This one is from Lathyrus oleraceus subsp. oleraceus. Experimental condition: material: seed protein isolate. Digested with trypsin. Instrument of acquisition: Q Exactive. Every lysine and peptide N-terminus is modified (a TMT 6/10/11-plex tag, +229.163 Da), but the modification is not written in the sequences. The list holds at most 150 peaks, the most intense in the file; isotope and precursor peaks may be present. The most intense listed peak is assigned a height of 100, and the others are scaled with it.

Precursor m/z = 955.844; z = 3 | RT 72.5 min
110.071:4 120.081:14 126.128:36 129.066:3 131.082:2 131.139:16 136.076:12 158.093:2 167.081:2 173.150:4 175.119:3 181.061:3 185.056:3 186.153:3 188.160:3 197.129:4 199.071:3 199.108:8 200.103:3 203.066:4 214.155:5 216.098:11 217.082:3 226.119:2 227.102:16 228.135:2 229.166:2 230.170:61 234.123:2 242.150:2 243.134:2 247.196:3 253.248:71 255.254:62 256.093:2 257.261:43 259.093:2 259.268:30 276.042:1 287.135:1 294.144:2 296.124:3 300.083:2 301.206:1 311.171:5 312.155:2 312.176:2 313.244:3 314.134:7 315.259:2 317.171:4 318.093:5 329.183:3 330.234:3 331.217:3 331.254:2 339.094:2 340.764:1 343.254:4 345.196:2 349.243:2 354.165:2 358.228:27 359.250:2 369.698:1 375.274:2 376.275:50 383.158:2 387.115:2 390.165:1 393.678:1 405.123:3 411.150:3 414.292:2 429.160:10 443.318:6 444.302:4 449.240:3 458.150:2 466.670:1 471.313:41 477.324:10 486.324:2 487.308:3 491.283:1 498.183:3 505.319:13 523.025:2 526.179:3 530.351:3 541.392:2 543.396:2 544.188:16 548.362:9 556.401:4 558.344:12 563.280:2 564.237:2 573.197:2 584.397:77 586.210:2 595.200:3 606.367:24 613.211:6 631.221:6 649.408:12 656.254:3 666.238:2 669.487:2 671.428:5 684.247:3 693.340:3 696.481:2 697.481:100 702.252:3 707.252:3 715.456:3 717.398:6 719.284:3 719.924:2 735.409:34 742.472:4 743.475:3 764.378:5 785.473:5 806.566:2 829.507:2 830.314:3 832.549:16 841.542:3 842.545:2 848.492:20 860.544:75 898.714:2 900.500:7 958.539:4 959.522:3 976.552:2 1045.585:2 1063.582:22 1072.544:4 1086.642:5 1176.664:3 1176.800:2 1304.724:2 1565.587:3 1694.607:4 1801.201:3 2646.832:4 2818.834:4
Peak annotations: 376.275 y_1 +K, 505.319 y_2 +E, 606.367 y_3 +T, 735.409 y_4 +E, 848.492 y_5 +I, 976.552 y_6 +Q, 1063.582 y_7 +S, 1176.664 y_8 +L, 1304.724 y_9 +Q, 358.228 b_1 +Q, 471.313 b_2 +L, 584.397 b_3 +L, 697.481 b_4 +L, 860.544 b_5 +Y, 1086.642 b_7 +PE, 359.250 y_1-NH3, 487.308 y_2-H2O, 717.398 y_4-H2O, 958.539 y_6-H2O, 959.522 y_6-NH3, 330.234 a_1, 443.318 a_2, 556.401 a_3, 669.487 a_4, 832.549 a_5, 185.056 int. SD-H2O, 199.071 int. ES-H2O, 199.108 int. PE-CO, 200.103 int. AQ, 203.066 int. SD, 214.155 int. QL-CO, 216.098 int. SQ, 217.082 int. ES, 227.102 int. PE, 242.150 int. QL, 243.134 int. IE, 287.135 int. SAQ, 296.124 int. PES-H2O, 300.083 int. SDD-H2O, 311.171 int. QLS-H2O, 314.134 int. PES, 318.093 int. SDD, 329.183 int. QLS, 390.165 int. YPE, 405.123 int. SDDS, 429.160 int. PESD, 544.188 int. PESDD, 631.221 int. PESDDS, 136.076 imm(Y), 230.170 intact tag, 126.128 tag reporter, 131.139 tag reporter, 312.176 int. QLS-H2O isotope
Likeliest peptide: QLLLYPESDDSAQLSQIETEK, probability 0.99
Modified residues: only the fixed ones
Elemental formula: C120[13C]8H207N27[15N]2O44
Monoisotopic mass: 2864.5061 Da
Matched intensity: 62%
Bonds covered: 15 of 20
Precursor neutral mass: 2864.510 Da
Order not shown by the fragments: P6-E7, S8-A12